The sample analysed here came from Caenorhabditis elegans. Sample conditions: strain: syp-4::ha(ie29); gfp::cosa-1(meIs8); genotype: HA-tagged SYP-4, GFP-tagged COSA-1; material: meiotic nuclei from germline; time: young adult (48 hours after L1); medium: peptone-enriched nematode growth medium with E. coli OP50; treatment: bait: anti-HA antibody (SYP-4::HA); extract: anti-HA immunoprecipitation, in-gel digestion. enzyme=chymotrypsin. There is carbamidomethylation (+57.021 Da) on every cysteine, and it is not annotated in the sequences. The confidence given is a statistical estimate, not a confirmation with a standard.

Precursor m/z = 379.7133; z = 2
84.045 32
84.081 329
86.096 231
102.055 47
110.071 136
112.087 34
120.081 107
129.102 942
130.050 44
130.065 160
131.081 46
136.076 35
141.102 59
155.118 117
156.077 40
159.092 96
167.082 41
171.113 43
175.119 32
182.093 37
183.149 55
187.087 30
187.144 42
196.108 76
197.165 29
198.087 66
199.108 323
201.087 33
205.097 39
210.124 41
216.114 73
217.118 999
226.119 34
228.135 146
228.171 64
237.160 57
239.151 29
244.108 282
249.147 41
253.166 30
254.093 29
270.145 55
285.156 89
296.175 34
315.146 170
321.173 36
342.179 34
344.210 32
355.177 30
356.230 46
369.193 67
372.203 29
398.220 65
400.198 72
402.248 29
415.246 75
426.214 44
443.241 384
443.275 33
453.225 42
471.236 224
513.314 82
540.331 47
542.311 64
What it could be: unidentified
Neutral mass: 757.412 Da